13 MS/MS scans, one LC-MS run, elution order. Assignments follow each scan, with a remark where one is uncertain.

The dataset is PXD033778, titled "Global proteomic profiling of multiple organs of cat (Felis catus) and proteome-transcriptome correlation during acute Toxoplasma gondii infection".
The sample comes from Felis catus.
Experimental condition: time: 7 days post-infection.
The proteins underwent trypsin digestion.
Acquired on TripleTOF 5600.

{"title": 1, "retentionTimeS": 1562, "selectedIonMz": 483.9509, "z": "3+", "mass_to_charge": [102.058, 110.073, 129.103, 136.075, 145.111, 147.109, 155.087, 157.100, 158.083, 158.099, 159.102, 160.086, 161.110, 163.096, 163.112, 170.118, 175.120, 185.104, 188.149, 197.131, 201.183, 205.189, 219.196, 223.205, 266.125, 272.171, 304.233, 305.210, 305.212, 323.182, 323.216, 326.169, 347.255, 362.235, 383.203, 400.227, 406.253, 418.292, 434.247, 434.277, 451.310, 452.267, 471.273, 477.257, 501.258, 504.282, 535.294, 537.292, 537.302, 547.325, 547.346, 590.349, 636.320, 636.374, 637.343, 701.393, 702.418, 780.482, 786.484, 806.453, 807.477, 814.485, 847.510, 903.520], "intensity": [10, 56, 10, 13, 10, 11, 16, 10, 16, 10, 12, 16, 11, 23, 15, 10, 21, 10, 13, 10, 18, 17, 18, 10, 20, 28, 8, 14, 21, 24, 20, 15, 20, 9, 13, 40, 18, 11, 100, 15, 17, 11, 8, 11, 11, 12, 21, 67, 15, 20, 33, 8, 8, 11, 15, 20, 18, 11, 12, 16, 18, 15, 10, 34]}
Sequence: [iTRAQ8plex]-EIPGLVHQPR
Estimated confidence: very strong, 99%
Mods: an iTRAQ 8-plex tag on the N-terminus
Precursor neutral mass: 1448.831 Da
Peaks accounted for:
175.120 y1
272.171 y2
400.227 y3
537.292 y4
806.453 y7
903.520 y8
452.267 y8^2
434.247 b1
547.346 b2
814.485 b5
383.203 y3-17
406.253 a1
110.073 imm. H
305.212 whole tag

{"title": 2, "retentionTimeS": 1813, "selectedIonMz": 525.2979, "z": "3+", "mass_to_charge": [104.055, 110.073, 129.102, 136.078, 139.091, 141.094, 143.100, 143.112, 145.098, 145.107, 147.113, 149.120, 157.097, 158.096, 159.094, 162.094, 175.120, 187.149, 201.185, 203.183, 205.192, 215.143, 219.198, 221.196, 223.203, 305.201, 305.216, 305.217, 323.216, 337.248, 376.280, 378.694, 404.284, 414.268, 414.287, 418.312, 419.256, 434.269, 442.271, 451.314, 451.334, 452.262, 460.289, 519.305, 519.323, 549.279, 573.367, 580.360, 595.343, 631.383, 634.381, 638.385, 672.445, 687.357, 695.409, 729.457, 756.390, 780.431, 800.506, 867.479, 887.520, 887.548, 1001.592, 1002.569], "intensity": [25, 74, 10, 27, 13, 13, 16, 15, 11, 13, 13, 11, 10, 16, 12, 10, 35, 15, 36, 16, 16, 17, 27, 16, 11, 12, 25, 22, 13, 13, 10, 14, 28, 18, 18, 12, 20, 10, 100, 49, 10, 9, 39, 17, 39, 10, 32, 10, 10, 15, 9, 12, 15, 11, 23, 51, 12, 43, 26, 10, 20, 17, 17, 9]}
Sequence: [iTRAQ8plex]-HMNSAGVLATLR
Estimated confidence: very strong, 99%
Mods: an iTRAQ 8-plex tag on the N-terminus
Precursor neutral mass: 1572.872 Da
Peaks accounted for:
175.120 y1
460.289 y4
573.367 y5
672.445 y6
729.457 y7
800.506 y8
887.520 y9
1001.592 y10
442.271 b1
687.357 b3
756.390 b4-18
378.694 b4-18^2
549.279 b8-17^2
104.055 imm. M
110.073 imm. H
305.216 whole tag

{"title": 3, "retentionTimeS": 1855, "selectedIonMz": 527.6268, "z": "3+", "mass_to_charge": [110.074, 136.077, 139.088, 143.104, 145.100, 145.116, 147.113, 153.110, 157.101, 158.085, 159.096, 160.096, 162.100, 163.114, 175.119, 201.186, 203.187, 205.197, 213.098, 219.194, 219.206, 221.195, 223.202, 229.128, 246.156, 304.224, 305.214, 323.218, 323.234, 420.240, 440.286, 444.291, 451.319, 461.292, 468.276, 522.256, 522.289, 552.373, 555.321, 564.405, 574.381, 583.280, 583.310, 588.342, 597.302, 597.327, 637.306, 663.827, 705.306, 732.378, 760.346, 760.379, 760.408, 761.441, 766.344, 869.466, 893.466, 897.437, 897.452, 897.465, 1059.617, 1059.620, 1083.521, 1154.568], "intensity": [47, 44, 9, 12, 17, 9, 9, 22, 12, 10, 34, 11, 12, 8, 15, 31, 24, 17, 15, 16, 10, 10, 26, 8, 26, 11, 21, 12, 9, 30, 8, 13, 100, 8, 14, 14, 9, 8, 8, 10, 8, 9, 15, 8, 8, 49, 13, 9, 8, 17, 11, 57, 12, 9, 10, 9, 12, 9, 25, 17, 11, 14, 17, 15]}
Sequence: [iTRAQ8plex]-RLQIEDFEAR
Estimated confidence: strong, 90%
Mods: an iTRAQ 8-plex tag on the N-terminus
Precursor neutral mass: 1579.859 Da
Peaks accounted for:
175.119 y1
246.156 y2
637.306 y5
766.344 y6
1059.617 b6
229.128 y2-17
305.214 whole tag

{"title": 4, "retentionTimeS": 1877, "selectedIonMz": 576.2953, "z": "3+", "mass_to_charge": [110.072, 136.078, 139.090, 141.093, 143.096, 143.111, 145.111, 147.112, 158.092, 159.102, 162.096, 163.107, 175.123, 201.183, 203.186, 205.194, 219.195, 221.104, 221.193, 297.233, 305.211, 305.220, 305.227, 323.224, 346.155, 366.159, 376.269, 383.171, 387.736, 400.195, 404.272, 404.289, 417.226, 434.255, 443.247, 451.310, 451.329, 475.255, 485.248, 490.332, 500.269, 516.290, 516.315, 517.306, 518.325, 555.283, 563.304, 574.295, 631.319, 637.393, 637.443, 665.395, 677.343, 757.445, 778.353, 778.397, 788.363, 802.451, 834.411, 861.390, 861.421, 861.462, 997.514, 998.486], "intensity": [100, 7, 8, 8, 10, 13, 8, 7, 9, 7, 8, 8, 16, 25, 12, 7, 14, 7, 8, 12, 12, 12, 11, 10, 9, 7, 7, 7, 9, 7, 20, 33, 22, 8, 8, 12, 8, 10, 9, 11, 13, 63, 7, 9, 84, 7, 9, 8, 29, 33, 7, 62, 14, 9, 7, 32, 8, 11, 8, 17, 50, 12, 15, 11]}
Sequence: [iTRAQ8plex]-VNFHM[Oxidation]FDVGGQR
Estimated confidence: very strong, 99%
Mods: an iTRAQ 8-plex tag on the N-terminus and oxidation on M5
Precursor neutral mass: 1725.864 Da
Peaks accounted for:
417.226 y4
516.290 y5
631.319 y6
778.397 y7
404.289 b1
518.325 b2
665.395 b3
802.451 b4
475.255 b5^2
158.092 y1-17
400.195 y4-17
861.421 y8-64
998.486 y9-64
490.332 a2
637.393 a3
110.072 imm. H
305.211 whole tag

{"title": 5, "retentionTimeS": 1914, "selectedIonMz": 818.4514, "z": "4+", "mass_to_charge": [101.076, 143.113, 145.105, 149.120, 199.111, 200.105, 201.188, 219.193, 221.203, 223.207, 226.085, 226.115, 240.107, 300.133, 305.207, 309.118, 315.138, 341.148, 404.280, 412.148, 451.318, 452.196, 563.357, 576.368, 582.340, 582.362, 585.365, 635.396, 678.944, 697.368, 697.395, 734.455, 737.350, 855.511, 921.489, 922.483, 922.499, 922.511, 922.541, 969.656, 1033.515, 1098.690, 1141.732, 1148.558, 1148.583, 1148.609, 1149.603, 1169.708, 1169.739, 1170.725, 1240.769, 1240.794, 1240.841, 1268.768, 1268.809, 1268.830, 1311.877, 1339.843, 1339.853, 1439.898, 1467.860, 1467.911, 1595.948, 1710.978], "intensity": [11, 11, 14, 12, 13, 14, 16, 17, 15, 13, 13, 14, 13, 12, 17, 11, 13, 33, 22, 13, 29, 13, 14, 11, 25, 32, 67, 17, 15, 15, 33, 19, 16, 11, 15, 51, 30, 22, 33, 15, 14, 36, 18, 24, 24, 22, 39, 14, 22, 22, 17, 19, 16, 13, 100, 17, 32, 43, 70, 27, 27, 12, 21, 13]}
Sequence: [iTRAQ8plex]-VLRPQVTAVAQQNQGEVPEPQDMK[iTRAQ8plex]
Estimated confidence: very strong, 99%
Mods: an iTRAQ 8-plex tag on the N-terminus and an iTRAQ 8-plex tag on K24
Precursor neutral mass: 3269.776 Da
Peaks accounted for:
451.318 y1
582.362 y2
697.395 y3
922.499 y5
1148.583 y7
404.280 b1
1098.690 b7
1169.739 b8
585.365 b8^2
1268.809 b9
1339.843 b10
1467.911 b11
734.455 b11^2
1595.948 b12
855.511 b13^2
1033.515 y6-18
576.368 b8-18^2
1439.898 a11
300.133 internal NQG
341.148 internal PQD

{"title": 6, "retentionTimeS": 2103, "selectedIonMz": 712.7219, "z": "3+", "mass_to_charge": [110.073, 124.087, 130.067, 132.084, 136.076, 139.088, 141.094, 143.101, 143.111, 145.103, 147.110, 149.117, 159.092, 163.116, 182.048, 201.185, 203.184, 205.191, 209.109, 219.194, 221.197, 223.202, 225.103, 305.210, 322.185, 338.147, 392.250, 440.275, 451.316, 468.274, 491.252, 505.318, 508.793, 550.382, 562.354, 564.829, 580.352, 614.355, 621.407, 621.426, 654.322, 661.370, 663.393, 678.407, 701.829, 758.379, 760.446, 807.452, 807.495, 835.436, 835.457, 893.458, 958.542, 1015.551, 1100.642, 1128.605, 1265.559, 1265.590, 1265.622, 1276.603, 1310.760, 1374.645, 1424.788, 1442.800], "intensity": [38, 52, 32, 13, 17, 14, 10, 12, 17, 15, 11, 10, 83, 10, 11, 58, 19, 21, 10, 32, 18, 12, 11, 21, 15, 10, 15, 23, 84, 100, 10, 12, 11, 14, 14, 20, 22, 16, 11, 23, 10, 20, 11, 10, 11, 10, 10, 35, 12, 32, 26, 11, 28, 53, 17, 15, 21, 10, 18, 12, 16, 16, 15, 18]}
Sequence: [iTRAQ8plex]-SLTNDWEDHLAVK[iTRAQ8plex]
Estimated confidence: very strong, 99%
Mods: an iTRAQ 8-plex tag on the N-terminus and an iTRAQ 8-plex tag on K13
Precursor neutral mass: 2135.144 Da
Peaks accounted for:
451.316 y1
550.382 y2
621.426 y3
392.250 b1
835.436 b5
1265.590 b8
701.829 b9^2
758.379 b10^2
807.452 a5
322.185 internal HLA
110.073 imm. H
159.092 imm. W
305.210 whole tag

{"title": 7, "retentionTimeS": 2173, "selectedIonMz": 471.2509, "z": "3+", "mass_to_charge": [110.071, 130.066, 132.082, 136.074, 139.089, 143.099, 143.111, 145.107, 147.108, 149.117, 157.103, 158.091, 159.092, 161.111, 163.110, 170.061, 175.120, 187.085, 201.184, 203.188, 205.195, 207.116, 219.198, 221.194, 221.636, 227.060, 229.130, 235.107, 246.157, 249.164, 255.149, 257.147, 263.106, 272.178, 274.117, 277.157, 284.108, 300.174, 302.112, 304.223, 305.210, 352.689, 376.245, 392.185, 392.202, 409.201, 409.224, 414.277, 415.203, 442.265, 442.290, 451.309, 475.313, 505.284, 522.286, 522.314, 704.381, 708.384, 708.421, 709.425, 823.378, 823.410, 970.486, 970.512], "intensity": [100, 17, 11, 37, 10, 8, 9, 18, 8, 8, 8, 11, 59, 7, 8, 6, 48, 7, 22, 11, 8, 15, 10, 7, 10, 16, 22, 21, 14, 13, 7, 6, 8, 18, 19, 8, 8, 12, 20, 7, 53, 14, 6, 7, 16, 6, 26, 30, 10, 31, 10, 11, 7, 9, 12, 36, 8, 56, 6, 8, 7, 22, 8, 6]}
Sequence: [iTRAQ8plex]-HFDWLYAR
Estimated confidence: very strong, 98%
Mods: an iTRAQ 8-plex tag on the N-terminus
Precursor neutral mass: 1410.731 Da
Peaks accounted for:
175.120 y1
246.157 y2
409.224 y3
708.384 y5
823.410 y6
970.486 y7
442.265 b1
221.636 b1^2
704.381 b3
352.689 b3^2
158.091 y1-17
229.130 y2-17
505.284 y4-17
414.277 a1
235.107 internal YA
263.106 internal FD
272.178 internal WL-28
277.157 internal LY
300.174 internal WL
110.071 imm. H
136.074 imm. Y
159.092 imm. W

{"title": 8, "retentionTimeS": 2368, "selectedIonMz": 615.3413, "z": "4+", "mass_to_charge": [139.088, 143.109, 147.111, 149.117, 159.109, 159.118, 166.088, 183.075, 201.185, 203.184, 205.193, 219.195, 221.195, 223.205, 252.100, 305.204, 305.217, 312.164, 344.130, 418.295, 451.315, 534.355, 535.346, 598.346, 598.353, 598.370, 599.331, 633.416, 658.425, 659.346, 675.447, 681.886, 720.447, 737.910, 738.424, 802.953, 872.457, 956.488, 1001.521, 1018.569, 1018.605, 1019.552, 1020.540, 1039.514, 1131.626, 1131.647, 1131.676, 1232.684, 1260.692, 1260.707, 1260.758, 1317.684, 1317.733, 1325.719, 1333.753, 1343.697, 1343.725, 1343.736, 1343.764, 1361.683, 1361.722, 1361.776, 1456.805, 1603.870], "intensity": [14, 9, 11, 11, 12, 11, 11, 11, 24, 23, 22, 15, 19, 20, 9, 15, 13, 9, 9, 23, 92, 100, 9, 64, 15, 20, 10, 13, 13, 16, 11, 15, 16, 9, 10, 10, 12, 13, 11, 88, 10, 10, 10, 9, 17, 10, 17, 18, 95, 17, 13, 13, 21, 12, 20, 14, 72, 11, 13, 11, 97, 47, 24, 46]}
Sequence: [iTRAQ8plex]-TIRPMDIETIEASVM[Oxidation]K[iTRAQ8plex]
Estimated confidence: very strong, 99%
Mods: an iTRAQ 8-plex tag on the N-terminus, oxidation on M15 and an iTRAQ 8-plex tag on K16
Precursor neutral mass: 2457.336 Da
Peaks accounted for:
451.315 y1
598.353 y2
675.447 b3
1018.569 b6
1131.647 b7
1260.692 b8
1361.722 b9
737.910 b10^2
1603.870 b11
534.355 y2-64
658.425 b3-17
1001.521 b6-17
1343.725 b9-18
1456.805 b10-18
872.457 b13-18^2

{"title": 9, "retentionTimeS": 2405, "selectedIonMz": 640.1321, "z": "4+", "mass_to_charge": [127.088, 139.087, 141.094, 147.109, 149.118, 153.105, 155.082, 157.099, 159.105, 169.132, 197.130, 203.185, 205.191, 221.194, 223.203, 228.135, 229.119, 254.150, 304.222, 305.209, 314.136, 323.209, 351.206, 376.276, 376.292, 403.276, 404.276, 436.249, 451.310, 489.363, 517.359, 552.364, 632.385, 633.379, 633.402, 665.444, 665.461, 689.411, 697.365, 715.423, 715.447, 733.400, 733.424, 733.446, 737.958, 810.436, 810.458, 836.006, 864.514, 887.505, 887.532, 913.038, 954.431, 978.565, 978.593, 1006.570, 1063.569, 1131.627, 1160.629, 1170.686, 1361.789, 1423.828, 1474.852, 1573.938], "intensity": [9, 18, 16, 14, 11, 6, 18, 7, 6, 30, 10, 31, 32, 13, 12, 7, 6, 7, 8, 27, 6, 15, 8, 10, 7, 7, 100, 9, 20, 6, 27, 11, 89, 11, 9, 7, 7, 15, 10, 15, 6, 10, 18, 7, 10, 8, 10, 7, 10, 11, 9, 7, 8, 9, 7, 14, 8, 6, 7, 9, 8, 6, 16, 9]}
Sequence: [iTRAQ8plex]-VLDTPGPVLNLRPTDITK[iTRAQ8plex]
Estimated confidence: very strong, 99%
Mods: an iTRAQ 8-plex tag on the N-terminus and an iTRAQ 8-plex tag on K18
Precursor neutral mass: 2556.499 Da
Peaks accounted for:
451.310 y1
552.364 y2
665.444 y3
978.565 y6
1361.789 y9
1573.938 y11
836.006 y12^2
864.514 y13^2
913.038 y14^2
404.276 b1
517.359 b2
632.385 b3
733.424 b4
887.505 b6
1423.828 b11
715.423 b4-18
489.363 a2
155.082 internal PG
305.209 whole tag

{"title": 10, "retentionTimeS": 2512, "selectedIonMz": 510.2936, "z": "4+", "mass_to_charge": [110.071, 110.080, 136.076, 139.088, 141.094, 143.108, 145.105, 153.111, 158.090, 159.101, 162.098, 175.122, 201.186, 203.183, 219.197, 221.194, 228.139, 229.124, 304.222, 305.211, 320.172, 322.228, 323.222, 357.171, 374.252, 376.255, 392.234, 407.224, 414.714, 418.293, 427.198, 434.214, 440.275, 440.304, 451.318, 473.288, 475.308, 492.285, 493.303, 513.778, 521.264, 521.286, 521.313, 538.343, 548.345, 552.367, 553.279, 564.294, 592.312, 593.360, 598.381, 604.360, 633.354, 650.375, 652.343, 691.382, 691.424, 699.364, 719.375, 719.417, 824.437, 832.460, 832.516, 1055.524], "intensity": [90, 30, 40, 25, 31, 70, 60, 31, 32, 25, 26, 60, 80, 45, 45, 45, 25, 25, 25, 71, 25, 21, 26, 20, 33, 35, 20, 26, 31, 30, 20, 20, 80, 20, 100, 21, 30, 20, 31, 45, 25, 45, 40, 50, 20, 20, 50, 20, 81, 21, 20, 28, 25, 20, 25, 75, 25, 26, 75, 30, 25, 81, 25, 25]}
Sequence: [iTRAQ8plex]-AVEDIHGLFTLSK[iTRAQ8plex]
Estimated confidence: strong, 90%
Mods: an iTRAQ 8-plex tag on the N-terminus and an iTRAQ 8-plex tag on K13
Precursor neutral mass: 2037.145 Da
Peaks accounted for:
451.318 y1
538.343 y2
376.255 b1
604.360 b3
719.375 b4
832.460 b5
513.778 b7^2
521.313 y2-17
110.071 imm. H
305.211 whole tag

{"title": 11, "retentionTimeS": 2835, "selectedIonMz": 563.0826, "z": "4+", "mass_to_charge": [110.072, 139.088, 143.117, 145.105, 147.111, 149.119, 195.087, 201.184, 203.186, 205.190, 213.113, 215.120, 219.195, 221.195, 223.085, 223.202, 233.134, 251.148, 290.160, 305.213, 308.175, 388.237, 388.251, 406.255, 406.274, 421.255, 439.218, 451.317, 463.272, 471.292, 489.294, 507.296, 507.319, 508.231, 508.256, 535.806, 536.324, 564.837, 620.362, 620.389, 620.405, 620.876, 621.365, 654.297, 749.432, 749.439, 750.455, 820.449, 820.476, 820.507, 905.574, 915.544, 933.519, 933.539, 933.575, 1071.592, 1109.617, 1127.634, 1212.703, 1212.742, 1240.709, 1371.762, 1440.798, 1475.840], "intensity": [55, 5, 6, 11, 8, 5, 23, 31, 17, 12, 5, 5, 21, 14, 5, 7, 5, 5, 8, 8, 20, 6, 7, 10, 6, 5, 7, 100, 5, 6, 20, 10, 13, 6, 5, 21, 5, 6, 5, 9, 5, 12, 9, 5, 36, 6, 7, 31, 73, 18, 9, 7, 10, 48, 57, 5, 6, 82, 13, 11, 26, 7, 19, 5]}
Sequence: [iTRAQ8plex]-TTIEAIHGLMSQVIK[iTRAQ8plex]
Estimated confidence: very strong, 99%
Mods: an iTRAQ 8-plex tag on the N-terminus and an iTRAQ 8-plex tag on K15
Precursor neutral mass: 2248.301 Da
Peaks accounted for:
451.317 y1
406.255 b1
620.389 b3
749.432 b4
820.476 b5
933.539 b6
535.806 b7^2
1127.634 b8
1240.709 b9
1371.762 b10
489.294 b2-18
915.544 b6-18
1109.617 b8-18
1440.798 b11-18
195.087 internal HG
251.148 internal IH
421.255 internal IHGL
110.072 imm. H
305.213 whole tag

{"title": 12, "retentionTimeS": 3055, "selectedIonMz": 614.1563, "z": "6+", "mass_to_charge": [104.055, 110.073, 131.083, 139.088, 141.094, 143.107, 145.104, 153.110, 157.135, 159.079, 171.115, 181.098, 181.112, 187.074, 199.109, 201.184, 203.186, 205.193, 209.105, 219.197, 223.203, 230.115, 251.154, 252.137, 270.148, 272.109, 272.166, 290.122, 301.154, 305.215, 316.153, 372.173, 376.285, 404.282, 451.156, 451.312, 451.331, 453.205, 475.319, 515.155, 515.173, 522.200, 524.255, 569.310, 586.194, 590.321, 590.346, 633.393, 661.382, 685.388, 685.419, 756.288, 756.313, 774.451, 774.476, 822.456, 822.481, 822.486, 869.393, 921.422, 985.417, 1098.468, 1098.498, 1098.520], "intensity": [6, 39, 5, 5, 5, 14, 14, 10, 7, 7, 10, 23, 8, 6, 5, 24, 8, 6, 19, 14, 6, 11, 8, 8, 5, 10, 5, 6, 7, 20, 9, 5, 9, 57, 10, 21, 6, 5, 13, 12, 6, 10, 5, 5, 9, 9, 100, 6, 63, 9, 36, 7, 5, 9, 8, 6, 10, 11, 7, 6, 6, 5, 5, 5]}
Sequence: [iTRAQ8plex]-VADALTQAVAHMDDLPTAM[Oxidation]SALSDLHAYK[iTRAQ8plex]
Estimated confidence: weak, 45%
Alternatives: [iTRAQ8plex]-VADALTQAVAHM[Oxidation]DDLPTAMSALSDLHAYK[iTRAQ8plex] (weak, 40%)
These differ only in where the modification sits.
Precursor neutral mass: 3678.894 Da
Peaks accounted for under the best match:
685.419 y3
822.481 y4
569.310 y7^2
404.282 b1
475.319 b2
590.346 b3
661.382 b4
774.476 b5
376.285 a1
171.115 internal AV
181.098 internal PT-18
187.074 internal AD
199.109 internal PT
209.105 internal AH
230.115 internal TQ
316.153 internal LSD
104.055 imm. M
110.073 imm. H
305.215 whole tag

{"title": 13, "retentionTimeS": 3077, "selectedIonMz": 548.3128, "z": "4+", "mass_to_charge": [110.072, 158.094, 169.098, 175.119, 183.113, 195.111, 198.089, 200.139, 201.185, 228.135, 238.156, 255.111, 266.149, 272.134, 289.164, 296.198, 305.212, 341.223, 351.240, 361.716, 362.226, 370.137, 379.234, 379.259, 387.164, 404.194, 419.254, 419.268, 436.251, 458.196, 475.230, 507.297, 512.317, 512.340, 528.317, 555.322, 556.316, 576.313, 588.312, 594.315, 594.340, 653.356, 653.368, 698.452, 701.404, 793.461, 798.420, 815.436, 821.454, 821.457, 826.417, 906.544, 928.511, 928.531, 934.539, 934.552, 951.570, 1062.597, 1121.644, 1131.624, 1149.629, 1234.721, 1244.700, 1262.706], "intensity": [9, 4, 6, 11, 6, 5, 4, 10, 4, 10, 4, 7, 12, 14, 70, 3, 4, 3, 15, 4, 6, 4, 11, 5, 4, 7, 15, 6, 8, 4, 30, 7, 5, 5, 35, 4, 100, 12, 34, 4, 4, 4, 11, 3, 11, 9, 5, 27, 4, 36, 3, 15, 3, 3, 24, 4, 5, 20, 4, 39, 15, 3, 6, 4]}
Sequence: [iTRAQ8plex]-GGHPPAIQSLINLLADNR
Estimated confidence: very strong, 99%
Mods: an iTRAQ 8-plex tag on the N-terminus
Precursor neutral mass: 2189.222 Da
Peaks accounted for:
175.119 y1
289.164 y2
404.194 y3
475.230 y4
588.312 y5
701.404 y6
815.436 y7
928.511 y8
419.254 b2
556.316 b3
653.368 b4
821.457 b6
934.539 b7
1062.597 b8
1149.629 b9
1262.706 b10
158.094 y1-17
272.134 y2-17
387.164 y3-17
458.196 y4-17
798.420 y7-17
1131.624 b9-18
1244.700 b10-18
793.461 b13-17^2
528.317 a3
906.544 a7
1121.644 a9
1234.721 a10
169.098 internal PA
195.111 internal PP
200.139 internal IN-28
228.135 internal IN
266.149 internal PPA
379.234 internal PPAI
110.072 imm. H
305.212 whole tag